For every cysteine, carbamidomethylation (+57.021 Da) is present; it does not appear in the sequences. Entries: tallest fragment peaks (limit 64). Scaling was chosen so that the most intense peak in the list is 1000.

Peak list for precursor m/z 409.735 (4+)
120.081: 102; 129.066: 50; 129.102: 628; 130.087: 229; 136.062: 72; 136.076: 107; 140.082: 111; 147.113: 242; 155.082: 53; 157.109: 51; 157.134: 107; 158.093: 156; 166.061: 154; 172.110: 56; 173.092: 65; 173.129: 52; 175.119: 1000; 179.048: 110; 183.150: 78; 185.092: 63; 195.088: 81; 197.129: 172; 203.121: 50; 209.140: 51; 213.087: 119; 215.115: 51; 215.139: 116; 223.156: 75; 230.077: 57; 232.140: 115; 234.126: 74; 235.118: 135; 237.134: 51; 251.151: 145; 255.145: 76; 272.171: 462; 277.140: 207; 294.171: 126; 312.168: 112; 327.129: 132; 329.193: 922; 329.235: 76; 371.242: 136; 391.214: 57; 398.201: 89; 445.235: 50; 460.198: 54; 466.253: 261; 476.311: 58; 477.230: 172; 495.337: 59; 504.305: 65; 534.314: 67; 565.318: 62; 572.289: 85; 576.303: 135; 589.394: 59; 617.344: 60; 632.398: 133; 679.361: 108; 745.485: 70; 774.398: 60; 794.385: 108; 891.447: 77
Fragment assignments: y1+ 175.119, y2+ 232.140, y3+ 329.193, y4+ 466.253, y5+ 565.318, y6+ 679.361, y7+ 794.385, y8+ 891.447, b2+ 251.151, b4+ 504.305, b6+ 745.485, y1-H2O+ 157.109, y1-NH3+ 158.093, y2-NH3+ 215.115, y3-NH3+ 312.168, a2+ 223.156, a4+ 476.311, internal PDN 327.129
Call: IHRPLKPDNVHPGR [0.99]
PTMs: none
Chemical formula: C72H118N26O18
Calculated monoisotopic mass: 1634.9117 Da
Share of listed intensity explained: 40%
Backbone bonds with an ion: 10 of 13
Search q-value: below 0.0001
Source protein: Putative glucose-6-phosphate 1-epimerase (PMI1505, B4EXT8)
Position in protein: 267-280
Species: Proteus mirabilis
Observed mass: 1634.911 Da
Order not fixed by the main ion series: I1-H2, R3-P4, L5-K6

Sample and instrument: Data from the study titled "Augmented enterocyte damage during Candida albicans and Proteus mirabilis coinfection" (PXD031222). The study covers Candida albicans and Proteus mirabilis HI4320. Experimental condition: strain: HI4320; medium: KBM cell culture medium; treatment: none (unconditioned medium); time: 5 h. Digestion protease: trypsin. The measurements were made on Q Exactive HF.